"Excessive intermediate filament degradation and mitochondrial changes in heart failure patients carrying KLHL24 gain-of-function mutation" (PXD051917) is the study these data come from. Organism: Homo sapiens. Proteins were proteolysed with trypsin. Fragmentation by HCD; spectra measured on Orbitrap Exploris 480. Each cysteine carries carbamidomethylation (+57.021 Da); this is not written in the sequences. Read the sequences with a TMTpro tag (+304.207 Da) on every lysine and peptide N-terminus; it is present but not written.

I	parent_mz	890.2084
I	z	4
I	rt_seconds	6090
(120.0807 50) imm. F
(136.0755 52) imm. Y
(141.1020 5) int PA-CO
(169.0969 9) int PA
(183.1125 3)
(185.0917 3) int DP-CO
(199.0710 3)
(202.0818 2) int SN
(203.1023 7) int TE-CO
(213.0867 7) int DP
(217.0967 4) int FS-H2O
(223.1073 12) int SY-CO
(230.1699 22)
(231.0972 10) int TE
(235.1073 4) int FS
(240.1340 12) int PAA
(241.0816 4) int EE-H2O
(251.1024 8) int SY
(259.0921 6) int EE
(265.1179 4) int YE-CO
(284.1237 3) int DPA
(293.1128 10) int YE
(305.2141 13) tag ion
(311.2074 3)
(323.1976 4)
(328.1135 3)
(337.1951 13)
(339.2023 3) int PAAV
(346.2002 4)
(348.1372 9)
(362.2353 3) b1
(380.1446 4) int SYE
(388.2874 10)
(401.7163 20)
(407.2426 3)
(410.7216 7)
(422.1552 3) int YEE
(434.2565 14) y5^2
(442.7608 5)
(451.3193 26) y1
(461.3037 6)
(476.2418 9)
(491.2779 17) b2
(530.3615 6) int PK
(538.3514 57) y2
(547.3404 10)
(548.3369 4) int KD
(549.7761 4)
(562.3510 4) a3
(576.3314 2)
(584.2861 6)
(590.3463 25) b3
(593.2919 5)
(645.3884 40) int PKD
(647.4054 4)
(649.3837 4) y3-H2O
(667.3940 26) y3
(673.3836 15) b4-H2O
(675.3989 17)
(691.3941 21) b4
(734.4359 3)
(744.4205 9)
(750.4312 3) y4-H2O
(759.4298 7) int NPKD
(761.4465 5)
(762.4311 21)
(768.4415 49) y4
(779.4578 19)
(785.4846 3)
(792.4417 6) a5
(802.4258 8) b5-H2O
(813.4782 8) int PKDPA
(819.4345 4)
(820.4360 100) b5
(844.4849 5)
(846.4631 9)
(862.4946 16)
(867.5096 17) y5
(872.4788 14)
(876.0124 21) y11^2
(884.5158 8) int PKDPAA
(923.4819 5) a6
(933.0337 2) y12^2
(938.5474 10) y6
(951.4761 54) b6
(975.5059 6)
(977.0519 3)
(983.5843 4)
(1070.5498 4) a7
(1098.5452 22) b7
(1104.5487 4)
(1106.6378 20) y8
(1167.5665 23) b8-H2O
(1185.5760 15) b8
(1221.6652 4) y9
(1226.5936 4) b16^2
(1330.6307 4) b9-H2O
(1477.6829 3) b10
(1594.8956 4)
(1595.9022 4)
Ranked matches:
1. GEVTEMFSYEESNPKDPAAVTESK 99%
Modified residues: only the fixed ones; Elemental formula: C137[13C]21H248N30[15N]6O53S; Monoisotopic mass: 3556.8065 Da; Precursor error: -0.6 ppm; Backbone bonds with an ion: 19 of 23; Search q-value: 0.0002; Order not shown by the fragments: Y9-E10, E11-S12, P14-K15, P17-A18